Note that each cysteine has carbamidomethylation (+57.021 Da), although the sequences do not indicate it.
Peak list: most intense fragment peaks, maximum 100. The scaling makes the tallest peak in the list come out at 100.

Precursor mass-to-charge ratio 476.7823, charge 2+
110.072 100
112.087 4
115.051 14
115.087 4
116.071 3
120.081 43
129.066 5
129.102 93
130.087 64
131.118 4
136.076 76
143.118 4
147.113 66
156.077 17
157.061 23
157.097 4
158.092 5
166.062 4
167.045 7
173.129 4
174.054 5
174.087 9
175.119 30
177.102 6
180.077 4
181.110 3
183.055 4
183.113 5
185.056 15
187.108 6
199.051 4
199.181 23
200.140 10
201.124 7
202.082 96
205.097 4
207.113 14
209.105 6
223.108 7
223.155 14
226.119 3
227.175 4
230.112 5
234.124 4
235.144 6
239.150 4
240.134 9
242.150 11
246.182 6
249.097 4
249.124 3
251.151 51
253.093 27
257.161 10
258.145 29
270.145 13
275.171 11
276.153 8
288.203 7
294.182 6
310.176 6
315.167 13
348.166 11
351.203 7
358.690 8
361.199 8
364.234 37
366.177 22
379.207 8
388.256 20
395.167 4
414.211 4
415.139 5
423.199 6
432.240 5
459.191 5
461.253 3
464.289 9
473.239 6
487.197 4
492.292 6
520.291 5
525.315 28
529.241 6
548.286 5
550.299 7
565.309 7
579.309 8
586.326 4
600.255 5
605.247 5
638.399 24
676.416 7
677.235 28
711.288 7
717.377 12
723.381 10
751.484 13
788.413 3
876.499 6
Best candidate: SNILHLQK
Match probability: 99%
Runners-up: none
Modifications: none
Molecular formula: C42H73N13O12
Calculated mass: 951.5502 Da
Bond coverage: 6 of 7
Stretches of unproven order: S1-N2
Fragment annotation: {"imm. H": 110.072, "y1-18": 129.102, "y1-17": 130.087, "y1": 147.113, "a2": 174.087, "b2-17": 185.056, "b2": 202.082, "y2-18": 257.161, "y2-17": 258.145, "y2": 275.171, "b3": 315.167, "ILH internal": 364.234, "HLQ internal": 379.207, "y3": 388.256, "LHLQ internal": 492.292, "y4": 525.315, "b5-17": 548.286, "b5": 565.309, "y5": 638.399, "y6": 751.484}

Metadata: The study covers Spodoptera frugiperda and Trichoplusia ni. The sample: strain: Sf21; material: cells; extract: tryptic peptides, high pH reversed-phase prefractionated; method: MaxQuant Andromeda peak list, HCD FTMS. Proteins were digested with trypsin. Fragments with a clear isotope pattern were recalculated as singly charged ions.